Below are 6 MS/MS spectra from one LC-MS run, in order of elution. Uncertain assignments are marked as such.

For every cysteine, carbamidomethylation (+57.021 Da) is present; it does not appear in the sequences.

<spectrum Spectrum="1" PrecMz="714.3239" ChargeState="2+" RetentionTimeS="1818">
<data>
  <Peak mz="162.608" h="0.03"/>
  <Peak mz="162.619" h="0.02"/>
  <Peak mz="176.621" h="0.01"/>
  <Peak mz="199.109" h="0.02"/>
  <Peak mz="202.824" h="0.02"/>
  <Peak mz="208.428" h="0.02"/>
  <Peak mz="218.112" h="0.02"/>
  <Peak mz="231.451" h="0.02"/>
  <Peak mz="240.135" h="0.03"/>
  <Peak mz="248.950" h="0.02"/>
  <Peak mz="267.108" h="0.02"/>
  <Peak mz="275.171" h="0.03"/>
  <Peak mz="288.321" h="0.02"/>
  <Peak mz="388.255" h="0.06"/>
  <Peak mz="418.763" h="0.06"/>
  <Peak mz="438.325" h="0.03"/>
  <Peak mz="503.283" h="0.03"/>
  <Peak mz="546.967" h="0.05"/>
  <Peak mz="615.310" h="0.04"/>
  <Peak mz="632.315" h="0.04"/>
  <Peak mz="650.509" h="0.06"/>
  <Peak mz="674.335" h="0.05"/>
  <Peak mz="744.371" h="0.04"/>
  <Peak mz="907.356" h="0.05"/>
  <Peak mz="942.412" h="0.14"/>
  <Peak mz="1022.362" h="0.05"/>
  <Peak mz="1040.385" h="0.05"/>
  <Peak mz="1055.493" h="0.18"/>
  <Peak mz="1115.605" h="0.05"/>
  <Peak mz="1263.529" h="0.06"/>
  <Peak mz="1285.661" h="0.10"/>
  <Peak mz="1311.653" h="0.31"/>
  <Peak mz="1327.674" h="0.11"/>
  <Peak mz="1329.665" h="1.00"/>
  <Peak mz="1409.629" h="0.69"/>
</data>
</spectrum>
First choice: ETERS(+79.97)IEDLQK
Reliability: 55%
Not ruled out: ET(+79.97)ERSIEDLQK 30%
Too few site-determining ions to place the modification firmly.
Peak annotations (best match):
275.171 → y2
388.255 → y3
503.283 → y4
632.315 → y5
1040.385 → b8
907.356 → b7-H2O
942.412 → b8-H3PO4
1055.493 → b9-H3PO4
1263.529 → b10-H2O

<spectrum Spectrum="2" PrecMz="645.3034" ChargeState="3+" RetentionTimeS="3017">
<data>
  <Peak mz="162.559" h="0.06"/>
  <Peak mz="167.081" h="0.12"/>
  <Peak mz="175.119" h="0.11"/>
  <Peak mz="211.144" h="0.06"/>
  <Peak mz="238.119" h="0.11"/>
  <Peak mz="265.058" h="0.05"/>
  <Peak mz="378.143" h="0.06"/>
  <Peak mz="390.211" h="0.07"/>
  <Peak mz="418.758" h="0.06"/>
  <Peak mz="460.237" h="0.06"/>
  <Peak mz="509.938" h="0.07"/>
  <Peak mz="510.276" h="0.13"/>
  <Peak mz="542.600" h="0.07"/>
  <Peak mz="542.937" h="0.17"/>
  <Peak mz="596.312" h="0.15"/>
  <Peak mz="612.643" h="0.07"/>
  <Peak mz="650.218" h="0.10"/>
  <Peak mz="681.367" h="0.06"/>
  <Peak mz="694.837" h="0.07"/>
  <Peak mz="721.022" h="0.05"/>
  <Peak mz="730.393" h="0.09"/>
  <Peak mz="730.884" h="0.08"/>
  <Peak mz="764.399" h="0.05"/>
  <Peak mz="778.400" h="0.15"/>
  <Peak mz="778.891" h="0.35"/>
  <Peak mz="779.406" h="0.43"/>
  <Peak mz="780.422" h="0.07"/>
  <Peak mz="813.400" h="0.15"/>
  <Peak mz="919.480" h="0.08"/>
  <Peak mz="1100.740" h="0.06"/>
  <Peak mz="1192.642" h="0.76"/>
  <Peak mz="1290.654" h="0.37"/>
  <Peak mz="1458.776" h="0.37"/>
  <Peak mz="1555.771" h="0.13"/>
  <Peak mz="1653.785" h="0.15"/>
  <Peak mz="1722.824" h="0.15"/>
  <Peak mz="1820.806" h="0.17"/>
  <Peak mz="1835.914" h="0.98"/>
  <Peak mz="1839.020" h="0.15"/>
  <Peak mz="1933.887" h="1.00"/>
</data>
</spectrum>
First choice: LPS(+79.97)PAGSVKAS(+79.97)PELQHR
Reliability: 98%
Formula: C77H130N24O30P2
Precursor error: +1.2 ppm
Peak annotations:
175.119 → y1
390.211 → y6²⁺
694.837 → y12²⁺
1820.806 → y16
211.144 → b2
378.143 → b3
919.480 → y8-H3PO4
460.237 → y8-H3PO4²⁺
681.367 → y13-H3PO4²⁺
1458.776 → y14-H3PO4
813.400 → y15-H3PO4²⁺
1722.824 → y16-H3PO4
612.643 → precursor-H3PO4³⁺
1933.887 → precursor

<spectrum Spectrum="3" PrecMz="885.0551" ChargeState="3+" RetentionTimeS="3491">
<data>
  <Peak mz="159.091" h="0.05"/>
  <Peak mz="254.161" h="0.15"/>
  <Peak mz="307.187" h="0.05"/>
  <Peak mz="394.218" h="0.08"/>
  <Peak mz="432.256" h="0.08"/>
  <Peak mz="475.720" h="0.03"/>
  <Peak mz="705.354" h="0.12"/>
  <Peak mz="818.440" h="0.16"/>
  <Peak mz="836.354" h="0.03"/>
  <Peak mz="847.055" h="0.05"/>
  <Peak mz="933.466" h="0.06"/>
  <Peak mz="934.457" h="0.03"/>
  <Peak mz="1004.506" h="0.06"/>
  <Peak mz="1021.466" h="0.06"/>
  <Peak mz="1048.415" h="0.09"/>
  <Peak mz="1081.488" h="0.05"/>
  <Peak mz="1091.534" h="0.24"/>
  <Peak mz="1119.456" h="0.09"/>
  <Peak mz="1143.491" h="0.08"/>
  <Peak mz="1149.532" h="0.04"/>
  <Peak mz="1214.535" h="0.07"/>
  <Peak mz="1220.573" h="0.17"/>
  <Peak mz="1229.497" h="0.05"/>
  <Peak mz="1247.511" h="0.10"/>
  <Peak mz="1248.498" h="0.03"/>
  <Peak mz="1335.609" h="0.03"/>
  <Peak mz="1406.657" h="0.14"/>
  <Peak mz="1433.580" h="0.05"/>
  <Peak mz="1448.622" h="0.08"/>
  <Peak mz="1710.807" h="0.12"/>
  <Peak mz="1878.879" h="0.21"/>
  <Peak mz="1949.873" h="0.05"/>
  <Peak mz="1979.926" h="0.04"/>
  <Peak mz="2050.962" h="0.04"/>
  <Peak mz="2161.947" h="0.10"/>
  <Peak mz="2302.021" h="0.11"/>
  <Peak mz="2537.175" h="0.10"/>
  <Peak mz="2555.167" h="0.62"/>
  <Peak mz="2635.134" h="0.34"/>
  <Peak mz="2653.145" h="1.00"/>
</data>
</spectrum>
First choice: RPAS(+79.97)PDESGAAQWESADLGTDERK
Reliability: 99%
Formula: C106H166N33O45P
Precursor error: -0.7 ppm
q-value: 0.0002
Peak annotations:
432.256 → y3
705.354 → y6
818.440 → y7
933.466 → y8
1004.506 → y9
1091.534 → y10
1220.573 → y11
1406.657 → y12
1949.873 → y18
2161.947 → y20
1081.488 → y20²⁺
254.161 → b2
1048.415 → b10
1119.456 → b11
1247.511 → b12
1433.580 → b13
2302.021 → y22-H3PO4
307.187 → b3-H2O
394.218 → b4-H3PO4
475.720 → b10-H3PO4²⁺
1021.466 → b11-H3PO4
1149.532 → b12-H3PO4
1229.497 → b12-H2O
1335.609 → b13-H3PO4
2653.145 → precursor
159.091 → imm. W

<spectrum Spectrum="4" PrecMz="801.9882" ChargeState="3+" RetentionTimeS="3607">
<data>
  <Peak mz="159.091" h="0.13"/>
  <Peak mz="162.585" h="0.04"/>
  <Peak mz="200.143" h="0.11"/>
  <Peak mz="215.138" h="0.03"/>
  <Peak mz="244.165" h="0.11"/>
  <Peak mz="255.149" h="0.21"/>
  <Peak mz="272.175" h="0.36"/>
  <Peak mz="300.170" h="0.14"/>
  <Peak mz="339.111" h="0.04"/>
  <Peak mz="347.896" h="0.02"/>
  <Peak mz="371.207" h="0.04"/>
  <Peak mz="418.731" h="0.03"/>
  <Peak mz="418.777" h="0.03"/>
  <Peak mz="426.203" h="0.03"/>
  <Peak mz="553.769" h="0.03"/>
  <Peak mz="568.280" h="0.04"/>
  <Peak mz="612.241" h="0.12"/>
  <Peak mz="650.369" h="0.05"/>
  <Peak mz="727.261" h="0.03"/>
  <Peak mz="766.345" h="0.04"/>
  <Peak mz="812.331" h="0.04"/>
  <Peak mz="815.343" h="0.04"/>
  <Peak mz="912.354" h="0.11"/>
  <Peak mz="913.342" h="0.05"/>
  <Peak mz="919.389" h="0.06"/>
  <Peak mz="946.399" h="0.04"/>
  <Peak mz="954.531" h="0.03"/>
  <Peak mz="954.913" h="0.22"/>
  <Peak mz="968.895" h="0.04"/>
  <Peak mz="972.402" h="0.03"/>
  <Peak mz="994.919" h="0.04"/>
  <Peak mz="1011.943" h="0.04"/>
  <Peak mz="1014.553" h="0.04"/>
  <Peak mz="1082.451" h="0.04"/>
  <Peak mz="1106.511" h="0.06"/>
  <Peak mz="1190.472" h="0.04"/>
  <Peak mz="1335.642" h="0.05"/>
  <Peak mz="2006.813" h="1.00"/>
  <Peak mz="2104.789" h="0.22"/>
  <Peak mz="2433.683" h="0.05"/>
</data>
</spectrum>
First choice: WLAAGRPDES(+79.97)AEEGQDGSGS(+79.97)PK
Reliability: 75%
Not ruled out: WLAAGRPDES(+79.97)AEEGQDGS(+79.97)GSPK 10%
Too few site-determining ions to place the modification firmly.
Peak annotations (best match):
244.165 → y2
612.241 → y6
727.261 → y7
912.354 → y9
2104.789 → y20
300.170 → b2
371.207 → b3
968.895 → b18²⁺
2006.813 → y20-H3PO4
272.175 → a2
159.091 → imm. W

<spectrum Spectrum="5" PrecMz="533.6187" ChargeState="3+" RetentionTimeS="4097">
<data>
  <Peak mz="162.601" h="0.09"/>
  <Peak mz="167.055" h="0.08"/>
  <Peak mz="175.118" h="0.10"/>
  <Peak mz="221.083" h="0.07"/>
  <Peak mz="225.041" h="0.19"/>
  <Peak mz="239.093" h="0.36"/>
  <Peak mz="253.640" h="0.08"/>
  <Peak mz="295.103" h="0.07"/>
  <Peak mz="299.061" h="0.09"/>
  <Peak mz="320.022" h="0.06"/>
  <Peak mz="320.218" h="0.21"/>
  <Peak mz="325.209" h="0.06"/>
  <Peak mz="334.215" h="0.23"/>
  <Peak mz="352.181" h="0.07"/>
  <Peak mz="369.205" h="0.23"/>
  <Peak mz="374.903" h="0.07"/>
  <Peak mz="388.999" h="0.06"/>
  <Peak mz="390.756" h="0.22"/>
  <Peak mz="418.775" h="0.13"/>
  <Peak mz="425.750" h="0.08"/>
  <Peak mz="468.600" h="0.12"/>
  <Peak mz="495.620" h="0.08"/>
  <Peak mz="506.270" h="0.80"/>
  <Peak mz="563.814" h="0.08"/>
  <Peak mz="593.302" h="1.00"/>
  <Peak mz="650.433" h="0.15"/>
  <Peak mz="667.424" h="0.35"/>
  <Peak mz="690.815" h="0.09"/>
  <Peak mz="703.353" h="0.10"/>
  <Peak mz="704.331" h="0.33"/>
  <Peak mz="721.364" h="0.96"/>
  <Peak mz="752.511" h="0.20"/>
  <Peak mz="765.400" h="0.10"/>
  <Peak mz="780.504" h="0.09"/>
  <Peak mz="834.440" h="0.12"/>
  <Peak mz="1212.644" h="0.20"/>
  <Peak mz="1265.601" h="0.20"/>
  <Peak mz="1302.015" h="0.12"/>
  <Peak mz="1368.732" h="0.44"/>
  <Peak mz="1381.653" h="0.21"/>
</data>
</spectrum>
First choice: KRIS(+79.97)SLLQSPSFR
Reliability: 60%
Not ruled out: KRISS(+79.97)LLQSPSFR 30%
Too few site-determining ions to place the modification firmly.
Peak annotations (best match):
175.118 → y1
506.270 → y4
253.640 → y4²⁺
593.302 → y5
721.364 → y6
834.440 → y7
765.400 → b6
703.353 → y6-H2O
704.331 → y6-NH3
352.181 → y6-H2O²⁺
667.424 → b6-H3PO4
334.215 → b6-H3PO4²⁺
780.504 → b7-H3PO4
390.756 → b7-H3PO4²⁺

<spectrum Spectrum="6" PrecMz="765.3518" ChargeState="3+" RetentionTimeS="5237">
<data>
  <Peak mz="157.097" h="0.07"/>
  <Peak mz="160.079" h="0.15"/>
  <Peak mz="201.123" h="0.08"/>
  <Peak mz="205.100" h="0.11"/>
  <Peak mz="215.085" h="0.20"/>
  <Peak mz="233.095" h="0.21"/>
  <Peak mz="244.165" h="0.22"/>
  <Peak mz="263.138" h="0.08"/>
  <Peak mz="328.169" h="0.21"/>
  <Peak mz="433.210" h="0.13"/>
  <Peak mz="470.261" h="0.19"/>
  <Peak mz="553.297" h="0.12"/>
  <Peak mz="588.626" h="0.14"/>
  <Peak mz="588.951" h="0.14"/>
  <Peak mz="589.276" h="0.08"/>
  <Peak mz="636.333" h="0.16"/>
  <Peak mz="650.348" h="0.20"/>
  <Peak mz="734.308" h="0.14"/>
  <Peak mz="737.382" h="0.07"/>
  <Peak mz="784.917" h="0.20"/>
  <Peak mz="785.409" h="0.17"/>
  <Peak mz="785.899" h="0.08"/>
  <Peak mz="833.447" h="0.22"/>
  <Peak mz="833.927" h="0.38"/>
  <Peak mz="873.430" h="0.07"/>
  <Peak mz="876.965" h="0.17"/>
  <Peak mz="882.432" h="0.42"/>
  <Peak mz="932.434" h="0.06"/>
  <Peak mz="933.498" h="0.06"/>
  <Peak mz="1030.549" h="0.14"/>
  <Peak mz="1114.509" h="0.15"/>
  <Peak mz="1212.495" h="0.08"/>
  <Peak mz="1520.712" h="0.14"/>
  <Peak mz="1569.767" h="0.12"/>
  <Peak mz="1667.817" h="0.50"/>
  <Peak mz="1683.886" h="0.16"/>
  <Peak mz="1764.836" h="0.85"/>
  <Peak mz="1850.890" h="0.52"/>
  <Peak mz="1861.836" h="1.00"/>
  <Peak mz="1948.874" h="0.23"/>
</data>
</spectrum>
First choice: MTISPPPETKPTLS(+79.97)PS(+79.97)PEPK
Reliability: 75%
Not ruled out: MTISPPPETKPT(+79.97)LSPS(+79.97)PEPK 15%
Too few site-determining ions to place the modification firmly.
Peak annotations (best match):
244.165 → y2
470.261 → y4
734.308 → y6
1212.495 → y10
1861.836 → y16
1948.874 → y17
233.095 → b2
433.210 → b4
636.333 → y6-H3PO4
1114.509 → y10-H3PO4
1569.767 → y14-H3PO4
882.432 → y16-H3PO4²⁺
1850.890 → y17-H3PO4
215.085 → b2-H2O
328.169 → b3-H2O
205.100 → a2
201.123 → int IS
553.297 → int PPETK
650.348 → int PPPETK

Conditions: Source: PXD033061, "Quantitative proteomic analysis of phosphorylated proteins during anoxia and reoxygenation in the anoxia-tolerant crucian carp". The sample was taken from Carassius carassius. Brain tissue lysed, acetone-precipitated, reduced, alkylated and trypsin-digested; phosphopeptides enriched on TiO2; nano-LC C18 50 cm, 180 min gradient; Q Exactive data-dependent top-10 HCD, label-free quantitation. Recorded for this sample: material: brain; extract: phosphopeptides (TiO2 enrichment). The digestion used trypsin. The measurements were made on Q Exactive.